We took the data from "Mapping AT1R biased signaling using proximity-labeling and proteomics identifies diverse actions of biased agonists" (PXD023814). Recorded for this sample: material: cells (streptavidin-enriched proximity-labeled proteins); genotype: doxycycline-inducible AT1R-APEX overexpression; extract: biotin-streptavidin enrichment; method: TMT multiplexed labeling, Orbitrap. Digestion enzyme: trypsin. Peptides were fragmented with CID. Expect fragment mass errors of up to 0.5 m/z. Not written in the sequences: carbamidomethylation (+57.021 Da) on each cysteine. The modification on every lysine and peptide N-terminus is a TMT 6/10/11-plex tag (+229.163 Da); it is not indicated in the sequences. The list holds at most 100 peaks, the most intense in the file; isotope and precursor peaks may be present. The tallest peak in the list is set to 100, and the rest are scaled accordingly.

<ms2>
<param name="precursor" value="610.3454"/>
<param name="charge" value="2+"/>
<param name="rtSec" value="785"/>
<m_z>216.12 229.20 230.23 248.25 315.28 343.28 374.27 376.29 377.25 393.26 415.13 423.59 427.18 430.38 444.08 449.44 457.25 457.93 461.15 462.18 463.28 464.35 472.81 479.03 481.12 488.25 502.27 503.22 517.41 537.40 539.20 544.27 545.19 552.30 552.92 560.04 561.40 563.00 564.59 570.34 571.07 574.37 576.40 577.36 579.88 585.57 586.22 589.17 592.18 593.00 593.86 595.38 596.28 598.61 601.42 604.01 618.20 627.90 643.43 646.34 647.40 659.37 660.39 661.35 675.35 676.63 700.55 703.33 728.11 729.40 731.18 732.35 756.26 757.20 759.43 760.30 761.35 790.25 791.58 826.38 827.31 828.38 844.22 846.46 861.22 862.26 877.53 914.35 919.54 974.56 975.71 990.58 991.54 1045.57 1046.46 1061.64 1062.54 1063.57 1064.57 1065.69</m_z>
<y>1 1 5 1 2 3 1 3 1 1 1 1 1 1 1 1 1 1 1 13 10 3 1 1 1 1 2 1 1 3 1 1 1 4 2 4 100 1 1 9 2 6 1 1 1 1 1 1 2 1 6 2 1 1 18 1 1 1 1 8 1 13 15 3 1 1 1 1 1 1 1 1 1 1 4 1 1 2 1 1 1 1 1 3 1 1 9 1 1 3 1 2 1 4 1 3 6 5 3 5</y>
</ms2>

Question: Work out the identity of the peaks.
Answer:
y5: 574.37
y8: 877.53
b1: 343.28
b4: 646.34
b5: 759.43
b6: 846.46
b7: 974.56
b8: 1045.57
parent-H2O 2+: 601.42
b4 M+1: 647.40
b5 M+1: 760.30
b7 M+1: 975.71
b8 M+1: 1046.46

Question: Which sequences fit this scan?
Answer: LSSELSQAR (99%)

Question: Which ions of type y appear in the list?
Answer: y5 and y8.

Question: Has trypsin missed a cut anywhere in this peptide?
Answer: The peptide contains none.

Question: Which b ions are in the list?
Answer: b1, b4, b5, b6, b7 and b8.